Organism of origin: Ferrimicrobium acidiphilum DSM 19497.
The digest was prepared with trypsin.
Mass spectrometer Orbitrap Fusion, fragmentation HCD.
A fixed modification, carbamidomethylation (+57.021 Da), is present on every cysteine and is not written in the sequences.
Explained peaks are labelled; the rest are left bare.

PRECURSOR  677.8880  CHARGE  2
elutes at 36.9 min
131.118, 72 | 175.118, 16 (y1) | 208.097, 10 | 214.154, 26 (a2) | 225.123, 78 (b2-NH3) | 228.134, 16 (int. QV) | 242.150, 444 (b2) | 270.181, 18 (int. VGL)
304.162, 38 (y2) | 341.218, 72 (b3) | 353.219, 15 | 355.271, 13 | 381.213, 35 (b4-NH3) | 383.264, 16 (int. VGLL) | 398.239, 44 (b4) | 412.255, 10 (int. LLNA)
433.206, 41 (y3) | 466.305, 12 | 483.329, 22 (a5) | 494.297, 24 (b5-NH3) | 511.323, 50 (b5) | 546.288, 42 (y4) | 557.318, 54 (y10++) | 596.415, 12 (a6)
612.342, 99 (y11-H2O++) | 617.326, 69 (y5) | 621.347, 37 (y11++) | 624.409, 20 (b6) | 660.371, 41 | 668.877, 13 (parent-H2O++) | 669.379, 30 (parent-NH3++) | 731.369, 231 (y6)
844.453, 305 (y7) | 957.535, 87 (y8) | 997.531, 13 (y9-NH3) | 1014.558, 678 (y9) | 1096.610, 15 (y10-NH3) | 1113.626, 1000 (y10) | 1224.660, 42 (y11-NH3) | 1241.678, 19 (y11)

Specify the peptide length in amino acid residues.
It contains 12 residues.

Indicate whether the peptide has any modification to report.
No modifications to list.

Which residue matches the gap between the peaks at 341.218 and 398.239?
Peak-to-peak difference 57.021; matches glycine (G), residue mass 57.021.

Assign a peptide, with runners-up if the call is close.
1. IQVGLLNALEER: near certain

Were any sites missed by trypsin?
Zero missed sites.